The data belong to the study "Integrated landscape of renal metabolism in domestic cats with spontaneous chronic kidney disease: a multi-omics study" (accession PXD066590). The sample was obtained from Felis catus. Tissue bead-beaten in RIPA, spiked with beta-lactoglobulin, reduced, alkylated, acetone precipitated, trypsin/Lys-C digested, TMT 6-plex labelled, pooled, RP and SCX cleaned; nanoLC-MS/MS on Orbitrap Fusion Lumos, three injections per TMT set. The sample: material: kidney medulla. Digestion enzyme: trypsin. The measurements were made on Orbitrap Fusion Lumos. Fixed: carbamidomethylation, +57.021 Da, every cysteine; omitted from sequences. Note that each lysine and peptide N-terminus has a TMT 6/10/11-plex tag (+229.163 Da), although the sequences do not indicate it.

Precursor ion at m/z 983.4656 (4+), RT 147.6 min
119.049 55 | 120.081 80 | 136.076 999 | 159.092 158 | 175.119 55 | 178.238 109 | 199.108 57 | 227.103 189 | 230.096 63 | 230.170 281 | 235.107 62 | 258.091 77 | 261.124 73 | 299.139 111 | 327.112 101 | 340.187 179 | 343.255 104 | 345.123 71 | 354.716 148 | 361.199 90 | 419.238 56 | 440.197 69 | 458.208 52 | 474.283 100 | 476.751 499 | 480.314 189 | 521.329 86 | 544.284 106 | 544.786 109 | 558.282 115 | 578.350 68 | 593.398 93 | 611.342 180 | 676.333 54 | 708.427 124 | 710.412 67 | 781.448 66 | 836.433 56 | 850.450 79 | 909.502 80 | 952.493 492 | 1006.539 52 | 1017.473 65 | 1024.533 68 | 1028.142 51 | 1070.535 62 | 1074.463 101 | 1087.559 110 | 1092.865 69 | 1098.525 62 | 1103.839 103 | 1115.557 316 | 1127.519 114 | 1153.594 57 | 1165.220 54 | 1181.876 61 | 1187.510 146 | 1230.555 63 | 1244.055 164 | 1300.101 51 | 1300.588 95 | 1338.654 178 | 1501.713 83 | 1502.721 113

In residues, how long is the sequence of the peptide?
Residue count: 30.

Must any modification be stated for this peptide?
No, there is none to report.

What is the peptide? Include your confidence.
LHLDEDYPCSLVGNWNTWYGEQDQAVHLWR [99%]

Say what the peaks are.
imm Y at 136.076; imm W at 159.092; y1 at 175.119; int(PC-28) at 230.096; whole tag at 230.170; int(PC) at 258.091; int(YP) at 261.124; int(PCS-18) at 327.112; b1 at 343.255; int(PCS) at 345.123; b4^2+ at 354.716; y2 at 361.199; b5^2+ at 419.238; int(PCSL) at 458.208; y3 at 474.283; b6^2+ at 476.751; b2 at 480.314; b7^2+ at 558.282; b3 at 593.398; y4 at 611.342; b4 at 708.427; y5 at 710.412; y6 at 781.448; y7 at 909.502; b6 at 952.493; y8 at 1024.533; a7 at 1087.559; b7 at 1115.557; y11 at 1338.654; y12 at 1501.713; y12 M+1 at 1502.721

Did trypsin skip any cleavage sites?
Missed sites: 0.

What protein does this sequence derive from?
NIPSNAP domain-containing protein (NIPSNAP1, A0ABI7ZCK1), residues 144 to 173.

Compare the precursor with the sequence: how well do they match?
Calc. m/z 983.4679, error -2.3 ppm.

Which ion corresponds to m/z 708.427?
The annotation at m/z 708.427 is b4, which stands for the first 4 residues (LHLD), charge 1+.